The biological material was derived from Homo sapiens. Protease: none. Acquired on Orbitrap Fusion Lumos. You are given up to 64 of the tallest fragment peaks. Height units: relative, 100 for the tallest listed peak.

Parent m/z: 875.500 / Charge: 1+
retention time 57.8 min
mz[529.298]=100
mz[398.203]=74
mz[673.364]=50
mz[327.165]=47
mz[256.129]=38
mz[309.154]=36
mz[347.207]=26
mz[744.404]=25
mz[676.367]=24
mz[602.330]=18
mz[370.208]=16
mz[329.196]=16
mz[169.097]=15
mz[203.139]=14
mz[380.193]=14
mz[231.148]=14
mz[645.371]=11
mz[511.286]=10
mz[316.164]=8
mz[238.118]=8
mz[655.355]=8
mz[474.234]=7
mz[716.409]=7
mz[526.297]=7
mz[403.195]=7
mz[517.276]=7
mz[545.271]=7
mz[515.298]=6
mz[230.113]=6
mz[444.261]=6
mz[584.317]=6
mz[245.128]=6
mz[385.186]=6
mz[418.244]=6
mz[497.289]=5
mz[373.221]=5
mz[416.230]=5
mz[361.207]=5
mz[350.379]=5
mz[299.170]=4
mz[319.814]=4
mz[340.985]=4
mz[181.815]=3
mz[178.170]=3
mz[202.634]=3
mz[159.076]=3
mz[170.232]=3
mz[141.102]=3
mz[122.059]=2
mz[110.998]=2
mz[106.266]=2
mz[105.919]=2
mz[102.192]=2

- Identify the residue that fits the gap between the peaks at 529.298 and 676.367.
  Gap of 147.069 observed, consistent with residue mass 147.068 for phenylalanine (F).

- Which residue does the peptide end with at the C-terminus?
  Leucine or isoleucine, i.e. L/I.

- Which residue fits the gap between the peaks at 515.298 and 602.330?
  They sit 87.032 apart, and that matches serine (S) (residue mass 87.032).

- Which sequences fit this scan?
  KAFPASAAL
Estimated probability: 0.99

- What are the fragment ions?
  529.298 y_6, 398.203 internal PASAA, 673.364 b_7, 327.165 internal PASA, 256.129 internal PAS, 347.207 b_3, 744.404 b_8, 676.367 y_7, 602.330 b_6, 169.097 internal PA, 203.139 y_2, 645.371 a_7, 511.286 y_6-H2O, 316.164 internal AFP, 238.118 internal PAS-H2O, 655.355 b_7-H2O, 716.409 a_8, 403.195 internal FPAS, 515.298 b_5, 230.113 internal ASA, 444.261 b_4, 584.317 b_6-H2O, 245.128 internal FP, 497.289 b_5-H2O, 361.207 y_4, 159.076 internal AS, 141.102 internal PA-CO